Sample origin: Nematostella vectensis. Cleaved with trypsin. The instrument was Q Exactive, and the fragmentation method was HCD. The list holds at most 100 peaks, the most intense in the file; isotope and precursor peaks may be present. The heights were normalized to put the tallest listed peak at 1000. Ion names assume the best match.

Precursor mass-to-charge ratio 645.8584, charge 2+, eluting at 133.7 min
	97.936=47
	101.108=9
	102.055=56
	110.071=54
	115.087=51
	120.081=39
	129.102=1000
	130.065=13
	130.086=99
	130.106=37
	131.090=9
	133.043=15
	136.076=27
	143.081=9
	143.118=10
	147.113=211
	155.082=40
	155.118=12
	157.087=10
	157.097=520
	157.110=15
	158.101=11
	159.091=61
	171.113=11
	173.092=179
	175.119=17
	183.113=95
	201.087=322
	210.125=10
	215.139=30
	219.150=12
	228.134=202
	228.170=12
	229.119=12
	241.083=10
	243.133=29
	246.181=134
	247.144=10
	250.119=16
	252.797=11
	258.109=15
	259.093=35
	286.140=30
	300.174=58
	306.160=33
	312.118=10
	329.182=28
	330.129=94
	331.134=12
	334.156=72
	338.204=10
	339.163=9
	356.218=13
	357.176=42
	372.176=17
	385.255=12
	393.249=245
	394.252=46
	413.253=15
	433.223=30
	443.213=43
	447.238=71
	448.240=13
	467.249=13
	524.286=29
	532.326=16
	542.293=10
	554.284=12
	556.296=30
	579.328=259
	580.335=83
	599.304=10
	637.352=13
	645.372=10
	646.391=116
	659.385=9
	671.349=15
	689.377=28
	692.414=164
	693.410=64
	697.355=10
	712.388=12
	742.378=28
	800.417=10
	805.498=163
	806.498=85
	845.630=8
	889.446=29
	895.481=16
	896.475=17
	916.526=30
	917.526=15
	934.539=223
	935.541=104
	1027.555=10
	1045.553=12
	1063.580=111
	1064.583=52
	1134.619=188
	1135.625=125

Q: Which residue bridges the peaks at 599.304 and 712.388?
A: Between the peaks lies a gap of 113.084, matching leucine or isoleucine (L/I), for which the residue mass is 113.084.

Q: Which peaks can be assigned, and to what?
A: 147.11 (y1 +K), 246.18 (y2 +V), 393.25 (y3 +F), 579.33 (y4 +W), 692.41 (y5 +L), 805.50 (y6 +L), 934.54 (y7 +E), 1063.58 (y8 +E), 1134.62 (y9 +A), 157.10 (b2 +GV), 228.13 (b3 +A), 357.18 (b4 +E), 599.30 (b6 +EL), 712.39 (b7 +L), 130.09 (y1-NH3), 228.17 (y2-H2O), 916.53 (y7-H2O), 210.13 (b3-H2O), 339.16 (b4-H2O), 129.10 (a2), 329.18 (a4), 143.12 (VA-CO internal), 171.11 (VA internal), 173.09 (AE-CO internal), 201.09 (AE internal), 215.14 (EL-CO internal), 219.15 (FV-CO internal), 241.08 (EE-H2O internal), 243.13 (EL internal), 247.14 (FV internal), 259.09 (EE internal), 306.16 (WF-CO internal), 312.12 (AEE-H2O internal), 330.13 (AEE internal), 334.16 (WF internal), 356.22 (ELL internal), 372.18 (EEL internal), 413.25 (LLW internal), 433.22 (WFV internal), 443.21 (AEEL internal), 447.24 (LWF internal), 542.29 (ELLW internal), 101.11 (K immonium), 102.06 (E immonium), 120.08 (F immonium), 159.09 (W immonium), 130.11 (a2 isotope), 131.09 (y1-NH3 isotope), 158.10 (b2 isotope), 331.13 (AEE internal isotope), 394.25 (y3 isotope), 448.24 (LWF internal isotope), 580.34 (y4 isotope), 806.50 (y6 isotope), 917.53 (y7-H2O isotope), 935.54 (y7 isotope), 1064.58 (y8 isotope), 1135.63 (y9 isotope)

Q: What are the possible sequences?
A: GVAEELLWFVK
Match confidence: secure, 99%

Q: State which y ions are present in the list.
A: y1, y2, y3, y4, y5, y6, y7, y8 and y9.

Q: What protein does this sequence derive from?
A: Thymidylate synthase (NEMVEDRAFT_v1g227987, A7RH38), residues 76 to 86.

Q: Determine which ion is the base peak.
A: m/z 129.102 is due to a2, that is, the first 2 residues (GV), charge 1+, minus CO.